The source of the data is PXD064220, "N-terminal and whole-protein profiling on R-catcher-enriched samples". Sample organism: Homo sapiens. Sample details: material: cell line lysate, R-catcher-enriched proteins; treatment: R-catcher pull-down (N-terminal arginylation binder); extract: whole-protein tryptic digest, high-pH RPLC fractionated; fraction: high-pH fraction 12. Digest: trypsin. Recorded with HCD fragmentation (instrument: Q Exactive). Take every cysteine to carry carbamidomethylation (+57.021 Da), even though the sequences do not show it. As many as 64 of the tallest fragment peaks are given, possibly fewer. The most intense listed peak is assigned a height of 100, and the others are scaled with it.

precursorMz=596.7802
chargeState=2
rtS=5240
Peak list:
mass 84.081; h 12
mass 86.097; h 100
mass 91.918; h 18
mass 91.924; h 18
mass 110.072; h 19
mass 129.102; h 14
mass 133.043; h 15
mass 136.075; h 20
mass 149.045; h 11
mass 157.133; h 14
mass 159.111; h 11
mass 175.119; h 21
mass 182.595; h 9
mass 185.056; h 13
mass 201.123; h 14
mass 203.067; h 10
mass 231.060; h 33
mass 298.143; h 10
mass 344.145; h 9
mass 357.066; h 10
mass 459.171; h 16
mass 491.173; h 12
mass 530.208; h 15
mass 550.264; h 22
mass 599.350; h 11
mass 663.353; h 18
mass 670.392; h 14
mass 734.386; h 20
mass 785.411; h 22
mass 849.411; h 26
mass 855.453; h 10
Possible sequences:
  DDLDAIEVM[+15.9949]R	99%
Modified residues: oxidation on M9
Molecular formula: C48H81N13O20S
Error: +1.4 ppm
Bonds covered: 6 of 9
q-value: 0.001
Protein's organism: Homo sapiens
Precursor neutral mass: 1191.546 Da
Explained peaks: imm(L/I) 86.097; b2 231.060; y7 849.411; y4 550.264; y7-64 785.411; y1 175.119; y6 734.386; y5 663.353; b4 459.171; b5 530.208; y5-64 599.350; a2 203.067; b3 344.145